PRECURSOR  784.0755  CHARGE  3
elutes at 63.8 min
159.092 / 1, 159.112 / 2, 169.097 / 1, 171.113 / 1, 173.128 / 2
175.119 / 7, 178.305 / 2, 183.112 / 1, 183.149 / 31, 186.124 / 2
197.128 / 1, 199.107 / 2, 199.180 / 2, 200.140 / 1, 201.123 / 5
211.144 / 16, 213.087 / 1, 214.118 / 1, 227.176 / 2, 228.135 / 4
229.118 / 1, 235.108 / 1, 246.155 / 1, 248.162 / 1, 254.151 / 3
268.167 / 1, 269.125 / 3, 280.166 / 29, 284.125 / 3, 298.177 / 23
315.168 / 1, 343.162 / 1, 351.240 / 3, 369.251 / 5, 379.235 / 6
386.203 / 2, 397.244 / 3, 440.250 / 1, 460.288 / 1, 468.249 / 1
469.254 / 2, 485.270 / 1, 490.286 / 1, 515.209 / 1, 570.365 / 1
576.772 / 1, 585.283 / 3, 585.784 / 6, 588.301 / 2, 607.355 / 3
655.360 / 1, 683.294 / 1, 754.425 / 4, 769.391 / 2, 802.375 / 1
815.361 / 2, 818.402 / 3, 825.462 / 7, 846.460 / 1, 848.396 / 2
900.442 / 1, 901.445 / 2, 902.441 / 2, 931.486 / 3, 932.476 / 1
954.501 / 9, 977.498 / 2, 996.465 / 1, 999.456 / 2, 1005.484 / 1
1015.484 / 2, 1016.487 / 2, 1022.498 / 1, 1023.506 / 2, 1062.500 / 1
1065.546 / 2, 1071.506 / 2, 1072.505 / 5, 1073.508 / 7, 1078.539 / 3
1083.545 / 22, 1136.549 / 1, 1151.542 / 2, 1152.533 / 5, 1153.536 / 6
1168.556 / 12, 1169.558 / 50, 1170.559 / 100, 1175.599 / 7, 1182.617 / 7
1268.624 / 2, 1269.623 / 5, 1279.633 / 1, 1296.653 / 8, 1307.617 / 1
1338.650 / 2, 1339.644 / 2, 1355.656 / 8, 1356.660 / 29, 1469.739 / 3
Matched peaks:
248.162 y(2)+
490.286 y(4)+
846.460 y(7)+
977.498 y(8)+
1078.539 y(9)+
588.301 y(10)++
1062.500 y(18)++
227.176 b(2)+
818.402 b(7)+
931.486 b(8)+
1175.599 b(10)+
1356.660 b(12)-NH3+
199.180 a(2)+
First choice: ILYEGQNIMIPTMENLE[Methyl]VTK, very low
Neutral mass: 2349.205 Da

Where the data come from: Sample details: organism: Meandrina meandrites; material: coral nubbin (tissue with skeleton). Protein digestion was performed with trypsin. Which instrument? Orbitrap Fusion Lumos.